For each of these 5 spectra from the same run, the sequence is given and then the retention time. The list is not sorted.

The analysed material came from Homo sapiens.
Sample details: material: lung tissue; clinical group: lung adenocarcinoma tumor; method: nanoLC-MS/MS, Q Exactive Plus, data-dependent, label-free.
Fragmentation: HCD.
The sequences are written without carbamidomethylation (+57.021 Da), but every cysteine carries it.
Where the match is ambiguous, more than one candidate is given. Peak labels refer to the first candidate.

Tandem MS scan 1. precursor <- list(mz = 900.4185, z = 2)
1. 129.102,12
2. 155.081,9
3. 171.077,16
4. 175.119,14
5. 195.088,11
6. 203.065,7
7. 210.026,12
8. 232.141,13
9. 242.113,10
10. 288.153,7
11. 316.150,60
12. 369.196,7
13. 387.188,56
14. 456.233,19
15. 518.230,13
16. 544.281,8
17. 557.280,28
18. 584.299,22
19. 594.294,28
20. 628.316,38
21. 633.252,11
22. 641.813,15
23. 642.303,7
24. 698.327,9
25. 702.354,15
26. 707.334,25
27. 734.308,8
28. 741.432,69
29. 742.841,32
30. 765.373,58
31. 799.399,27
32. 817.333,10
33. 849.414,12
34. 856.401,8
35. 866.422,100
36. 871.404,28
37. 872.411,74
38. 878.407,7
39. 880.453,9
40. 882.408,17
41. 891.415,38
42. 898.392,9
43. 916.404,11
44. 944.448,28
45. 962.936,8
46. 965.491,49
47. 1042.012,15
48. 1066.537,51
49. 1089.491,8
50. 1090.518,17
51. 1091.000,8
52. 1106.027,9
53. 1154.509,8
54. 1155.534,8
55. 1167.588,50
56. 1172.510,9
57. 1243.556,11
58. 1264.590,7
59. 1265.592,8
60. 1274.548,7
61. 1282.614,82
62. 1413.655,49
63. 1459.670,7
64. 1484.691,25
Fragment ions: 175.119 is y(1)+; 195.088 is internal HG; 203.065 is b(2)+; 232.141 is y(2)+; 288.153 is a(3)+; 316.150 is b(3)+; 369.196 is y(3)+; 387.188 is b(4)+; 456.233 is y(4)+; 518.230 is b(5)+; 557.280 is y(5)+; 584.299 is y(11)++; 628.316 is y(6)+; 633.252 is b(6)+; 641.813 is y(12)++; 698.327 is y(13)-H2O++; 707.334 is y(13)++; 734.308 is b(7)+; 742.841 is y(14)++; 765.373 is y(7)+; 799.399 is y(15)++; 817.333 is b(8)-H2O+; 866.422 is y(8)+; 891.415 is prec-H2O++; 916.404 is b(9)-H2O+; 965.491 is y(9)+; 1066.537 is y(10)+; 1154.509 is b(11)-H2O+; 1167.588 is y(11)+; 1172.510 is b(11)+; 1243.556 is b(12)+; 1264.590 is y(12)-H2O+; 1265.592 is y(12)-NH3+; 1282.614 is y(12)+; 1413.655 is y(13)+; 1484.691 is y(14)+
Proposed peptide: SDIAMDTTVTHATSHGR [firm, 99%]
Recorded at 35.4 min

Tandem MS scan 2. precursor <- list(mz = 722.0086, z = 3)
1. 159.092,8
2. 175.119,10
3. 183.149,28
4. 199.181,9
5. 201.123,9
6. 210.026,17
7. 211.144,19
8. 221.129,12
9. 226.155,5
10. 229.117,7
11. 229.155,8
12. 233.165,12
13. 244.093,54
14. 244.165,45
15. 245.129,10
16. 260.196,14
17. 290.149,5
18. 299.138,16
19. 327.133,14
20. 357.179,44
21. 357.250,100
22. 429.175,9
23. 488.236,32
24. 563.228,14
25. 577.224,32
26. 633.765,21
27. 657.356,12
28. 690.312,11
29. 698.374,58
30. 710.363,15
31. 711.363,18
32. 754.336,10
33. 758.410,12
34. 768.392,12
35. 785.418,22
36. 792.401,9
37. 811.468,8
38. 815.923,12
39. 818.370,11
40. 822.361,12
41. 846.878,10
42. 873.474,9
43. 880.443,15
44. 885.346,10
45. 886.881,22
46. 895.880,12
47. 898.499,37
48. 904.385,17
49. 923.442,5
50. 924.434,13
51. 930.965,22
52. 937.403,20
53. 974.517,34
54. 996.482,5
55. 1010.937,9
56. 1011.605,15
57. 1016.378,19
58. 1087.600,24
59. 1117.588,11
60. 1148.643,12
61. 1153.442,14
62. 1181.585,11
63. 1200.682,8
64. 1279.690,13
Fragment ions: 260.196 is y(2)+; 357.250 is y(3)+; 429.175 is internal QNAD; 577.224 is b(10)++; 633.765 is b(11)++; 657.356 is y(6)+; 690.312 is b(12)++; 754.336 is b(13)++; 758.410 is y(13)++; 768.392 is y(7)-NH3+; 785.418 is y(7)+; 815.923 is y(14)++; 846.878 is b(15)++; 880.443 is y(15)++; 885.346 is b(8)+; 895.880 is b(16)-NH3++; 898.499 is y(8)+; 904.385 is b(16)++; 930.965 is y(16)++; 996.482 is y(17)++; 1016.378 is b(9)+; 1148.643 is y(10)+; 1153.442 is b(10)+; 1279.690 is y(11)+
Proposed peptide: GN(+0.98)MTEDHVMHLLQNADPLK [firm, 99%]
Recorded at 77.8 min

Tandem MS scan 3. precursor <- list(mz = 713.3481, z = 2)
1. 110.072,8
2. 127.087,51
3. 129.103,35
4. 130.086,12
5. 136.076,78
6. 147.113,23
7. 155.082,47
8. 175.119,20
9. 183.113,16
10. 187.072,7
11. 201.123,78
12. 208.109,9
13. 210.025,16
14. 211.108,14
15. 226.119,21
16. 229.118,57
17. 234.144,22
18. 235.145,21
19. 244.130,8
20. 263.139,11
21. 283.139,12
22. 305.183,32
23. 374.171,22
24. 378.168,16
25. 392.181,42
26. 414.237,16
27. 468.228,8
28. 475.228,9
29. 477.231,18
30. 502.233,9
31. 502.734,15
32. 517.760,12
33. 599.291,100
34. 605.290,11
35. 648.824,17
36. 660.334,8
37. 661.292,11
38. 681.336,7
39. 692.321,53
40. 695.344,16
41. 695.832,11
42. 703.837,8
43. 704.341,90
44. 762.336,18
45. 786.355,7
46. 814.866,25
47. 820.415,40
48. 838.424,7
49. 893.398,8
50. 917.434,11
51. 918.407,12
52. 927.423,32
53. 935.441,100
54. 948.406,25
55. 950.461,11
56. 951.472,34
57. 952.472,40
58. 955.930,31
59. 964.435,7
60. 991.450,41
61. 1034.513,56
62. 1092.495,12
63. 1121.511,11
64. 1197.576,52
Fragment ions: 129.103 is y(1)-H2O+; 130.086 is y(1)-NH3+; 136.076 is imm Y; 147.113 is y(1)+; 187.072 is internal DA; 201.123 is a(2)+; 211.108 is b(2)-H2O+; 229.118 is b(2)+; 234.144 is y(2)+; 235.145 is internal VY-CO; 244.130 is internal DK; 263.139 is internal VY; 305.183 is y(3)+; 374.171 is b(3)-H2O+; 378.168 is internal YVD; 392.181 is b(3)+; 468.228 is y(9)++; 477.231 is y(5)+; 517.760 is y(10)++; 599.291 is y(11)++; 605.290 is y(6)+; 648.824 is y(12)++; 692.321 is y(7)+; 704.341 is prec-H2O++; 820.415 is y(8)+; 917.434 is y(9)-H2O+; 935.441 is y(9)+; 1034.513 is y(10)+; 1121.511 is b(10)+; 1197.576 is y(11)+
Proposed peptide: EVYVDKSQGDASK [firm, 99%]
Recorded at 22.9 min

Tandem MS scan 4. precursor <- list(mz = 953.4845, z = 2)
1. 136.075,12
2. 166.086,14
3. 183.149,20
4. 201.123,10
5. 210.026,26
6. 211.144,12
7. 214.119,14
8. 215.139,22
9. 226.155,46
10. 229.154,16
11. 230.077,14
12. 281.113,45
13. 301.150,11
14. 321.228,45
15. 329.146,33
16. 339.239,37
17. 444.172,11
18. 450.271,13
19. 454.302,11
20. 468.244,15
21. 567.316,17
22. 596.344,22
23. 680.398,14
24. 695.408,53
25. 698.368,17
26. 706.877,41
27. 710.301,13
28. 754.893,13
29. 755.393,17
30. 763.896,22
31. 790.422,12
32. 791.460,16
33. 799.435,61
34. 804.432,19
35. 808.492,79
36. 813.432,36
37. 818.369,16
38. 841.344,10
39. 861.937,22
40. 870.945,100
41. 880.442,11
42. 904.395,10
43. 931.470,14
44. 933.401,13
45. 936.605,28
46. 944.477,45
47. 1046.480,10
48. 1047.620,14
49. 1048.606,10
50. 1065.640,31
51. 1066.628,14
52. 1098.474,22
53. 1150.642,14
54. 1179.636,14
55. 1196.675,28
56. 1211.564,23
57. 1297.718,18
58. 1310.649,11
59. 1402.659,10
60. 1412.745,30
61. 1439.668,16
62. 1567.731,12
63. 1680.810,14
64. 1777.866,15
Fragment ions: 166.086 is y(1)+; 183.149 is internal PI-CO; 211.144 is internal PI; 214.119 is internal GGV; 226.155 is b(2)+; 230.077 is internal DGG; 281.113 is y(2)+; 321.228 is b(3)-H2O+; 329.146 is internal DGGV; 339.239 is b(3)+; 450.271 is b(4)-NH3+; 468.244 is internal PIQE; 567.316 is internal PIQEV; 596.344 is b(5)+; 680.398 is internal PIQEVL; 695.408 is b(6)+; 698.368 is b(12)-NH3++; 706.877 is b(12)++; 710.301 is y(7)+; 754.893 is b(14)-H2O++; 755.393 is b(14)-NH3++; 763.896 is b(14)++; 791.460 is b(7)-NH3+; 804.432 is b(15)-H2O++; 808.492 is b(7)+; 813.432 is b(15)++; 841.344 is y(8)+; 861.937 is b(16)-H2O++; 870.945 is b(16)++; 880.442 is y(16)-H2O++; 944.477 is prec-H2O++; 1047.620 is b(9)-H2O+; 1048.606 is b(9)-NH3+; 1065.640 is b(9)+; 1098.474 is y(10)+; 1179.636 is b(10)-NH3+; 1196.675 is b(10)+; 1211.564 is y(11)+; 1297.718 is b(11)+; 1412.745 is b(12)+; 1439.668 is y(13)+; 1567.731 is y(14)+; 1680.810 is y(15)+; 1777.866 is y(16)+
Proposed peptide: KPIQEVLKEMTDGGVDF [firm, 99%]
Recorded at 85.2 min

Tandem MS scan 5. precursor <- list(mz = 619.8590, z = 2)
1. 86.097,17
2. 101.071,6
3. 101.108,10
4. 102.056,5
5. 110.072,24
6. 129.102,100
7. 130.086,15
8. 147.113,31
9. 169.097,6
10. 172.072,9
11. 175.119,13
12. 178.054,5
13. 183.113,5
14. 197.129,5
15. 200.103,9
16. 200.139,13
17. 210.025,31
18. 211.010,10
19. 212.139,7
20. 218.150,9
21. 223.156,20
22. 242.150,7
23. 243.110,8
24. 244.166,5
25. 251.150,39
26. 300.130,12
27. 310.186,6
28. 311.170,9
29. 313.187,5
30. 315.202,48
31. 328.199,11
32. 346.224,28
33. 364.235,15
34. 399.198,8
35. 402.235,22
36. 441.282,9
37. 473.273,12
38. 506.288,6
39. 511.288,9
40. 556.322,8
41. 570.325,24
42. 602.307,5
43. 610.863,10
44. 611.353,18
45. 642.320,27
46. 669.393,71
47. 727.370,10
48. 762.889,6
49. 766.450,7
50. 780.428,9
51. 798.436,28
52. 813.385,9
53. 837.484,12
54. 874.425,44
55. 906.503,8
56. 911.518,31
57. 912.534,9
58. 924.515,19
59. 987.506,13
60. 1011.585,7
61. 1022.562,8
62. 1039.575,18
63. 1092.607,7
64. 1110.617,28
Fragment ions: 86.097 is imm L/I; 101.071 is imm Q; 101.108 is a(1)+; 102.056 is imm E; 129.102 is y(1)-H2O+; 130.086 is y(1)-NH3+; 147.113 is y(1)+; 169.097 is internal PA; 183.113 is b(2)-NH3+; 197.129 is internal PV; 200.103 is internal AQ; 200.139 is b(2)+; 218.150 is y(2)+; 242.150 is internal QL; 310.186 is b(3)-H2O+; 311.170 is b(3)-NH3+; 313.187 is internal AQL; 315.202 is y(3)+; 328.199 is b(3)+; 402.235 is y(4)+; 441.282 is b(4)+; 473.273 is y(5)+; 511.288 is b(10)++; 570.325 is b(5)+; 669.393 is y(7)+; 766.450 is b(7)+; 780.428 is y(8)-H2O+; 798.436 is y(8)+; 837.484 is b(8)+; 906.503 is b(9)-H2O+; 911.518 is y(9)+; 924.515 is b(9)+; 1022.562 is y(10)-NH3+; 1039.575 is y(10)+; 1092.607 is b(11)+; 1110.617 is y(11)+
Proposed peptide: KAQLEPVASPAK [firm, 99%]
Recorded at 28.4 min